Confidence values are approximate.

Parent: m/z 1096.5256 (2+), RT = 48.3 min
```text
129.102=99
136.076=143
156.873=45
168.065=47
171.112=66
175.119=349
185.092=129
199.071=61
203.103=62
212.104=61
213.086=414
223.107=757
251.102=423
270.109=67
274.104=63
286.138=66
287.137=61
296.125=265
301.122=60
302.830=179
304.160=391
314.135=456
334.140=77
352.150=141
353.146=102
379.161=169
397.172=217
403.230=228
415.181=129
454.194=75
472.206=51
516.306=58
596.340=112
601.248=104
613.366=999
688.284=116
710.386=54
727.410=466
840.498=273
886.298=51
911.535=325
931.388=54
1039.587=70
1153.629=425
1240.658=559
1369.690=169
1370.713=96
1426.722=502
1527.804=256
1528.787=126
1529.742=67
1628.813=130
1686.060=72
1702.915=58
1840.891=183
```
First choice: SYTPDTTGESGGQALNPLVER - near certain
Formula: C92H146N26O36
Error: -1.2 ppm
Cleavages seen: 16 of 20
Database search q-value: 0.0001
Source protein: Uncharacterized protein (CNMCM8927_006327, A0AAN5YRN0)
Location: 64-84
Measured neutral mass: 2191.037 Da
What each peak is:
| m/z | ion |
|---|---|
| 613.366 | y5 |
| 223.107 | a2 |
| 1240.658 | y12 |
| 1426.722 | y14 |
| 727.410 | y6 |
| 314.135 | internal TPD |
| 1153.629 | y11 |
| 251.102 | b2 |
| 213.086 | internal PD |
| 304.160 | y2 |
| 175.119 | y1 |
| 911.535 | y8 |
| 840.498 | y7 |
| 296.125 | internal TPD-H2O |
| 403.230 | y3 |
| 1840.891 | y18 |
| 1369.690 | y13 |
| 136.076 | imm Y |
| 352.150 | b3 |
| 1628.813 | y16 |
| 415.181 | internal TPDT |
| 185.092 | internal PD-CO |
| 596.340 | y5-NH3 |
| 601.248 | internal PDTTGE |
| 334.140 | b3-H2O |
| 1039.587 | y9 |
| 274.104 | internal GES |
| 203.103 | internal TT |
| 212.104 | internal NP |
| 287.137 | y2-NH3 |
| 516.306 | y4 |
| 710.386 | y6-NH3 |
| 472.206 | internal PDTTG |

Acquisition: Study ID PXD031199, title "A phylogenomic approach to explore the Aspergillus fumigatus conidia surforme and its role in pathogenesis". The sample: material: conidial surface peptides (trypsin shaving); medium: potato dextrose agar. Peptides were produced with trypsin as the protease. The instrument was Q Exactive HF.